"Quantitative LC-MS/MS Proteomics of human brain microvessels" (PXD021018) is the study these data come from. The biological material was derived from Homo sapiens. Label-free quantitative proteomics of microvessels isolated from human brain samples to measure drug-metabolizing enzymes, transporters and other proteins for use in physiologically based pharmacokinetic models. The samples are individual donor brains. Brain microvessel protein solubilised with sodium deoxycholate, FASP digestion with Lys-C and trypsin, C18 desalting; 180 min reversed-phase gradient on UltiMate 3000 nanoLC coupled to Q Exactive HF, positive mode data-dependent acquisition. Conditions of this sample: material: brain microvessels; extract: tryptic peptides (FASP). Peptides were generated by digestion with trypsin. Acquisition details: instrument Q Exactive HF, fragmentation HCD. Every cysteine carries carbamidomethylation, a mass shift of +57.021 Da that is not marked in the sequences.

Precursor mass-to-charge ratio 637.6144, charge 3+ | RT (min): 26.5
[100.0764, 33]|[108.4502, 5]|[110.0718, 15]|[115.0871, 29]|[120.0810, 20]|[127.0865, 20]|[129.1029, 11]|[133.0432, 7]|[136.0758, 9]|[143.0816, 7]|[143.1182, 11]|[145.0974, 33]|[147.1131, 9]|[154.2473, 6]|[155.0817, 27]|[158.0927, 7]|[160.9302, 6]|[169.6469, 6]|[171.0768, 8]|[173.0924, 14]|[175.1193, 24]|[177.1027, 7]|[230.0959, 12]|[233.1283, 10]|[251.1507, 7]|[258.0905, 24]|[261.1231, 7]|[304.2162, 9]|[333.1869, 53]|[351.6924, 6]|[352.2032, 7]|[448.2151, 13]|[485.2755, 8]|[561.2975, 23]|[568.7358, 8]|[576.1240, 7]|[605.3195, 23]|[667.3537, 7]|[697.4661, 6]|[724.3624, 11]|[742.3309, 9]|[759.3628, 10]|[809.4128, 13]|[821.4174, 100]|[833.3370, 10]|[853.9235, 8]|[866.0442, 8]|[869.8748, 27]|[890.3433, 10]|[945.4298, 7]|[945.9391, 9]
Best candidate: ATSCRPCPCPYIDASR (confident, 99%)
Modified residues: only the fixed ones | Mass error: -1.0 ppm | Share of listed intensity explained: 53% | Bonds covered: 8 of 15 | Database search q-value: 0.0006 | Protein: Basement membrane-specific heparan sulfate proteoglycan core protein (HSPG2, P98160) | Protein positions: 808-823 | Measured neutral mass: 1909.821 Da | Peptide ends: one end was not made by the enzyme | Order taken from the database: A1-T2, S3-C7, P8-C9, A14-S15
Fragment ions:
y7 821.4174
y3 333.1869
a2 145.0974
b2-H2O 155.0817
y14++ 869.8748
y1 175.1193
int PC 258.0905
y5 561.2975
b2 173.0924
y4 448.2151
int PC-CO 230.0959
y6 724.3624
int PY-CO 233.1283
b7 833.3370
Imm-Y 136.0758
Imm-C(cam) 133.0432
y1-NH3 158.0927
int PY 261.1231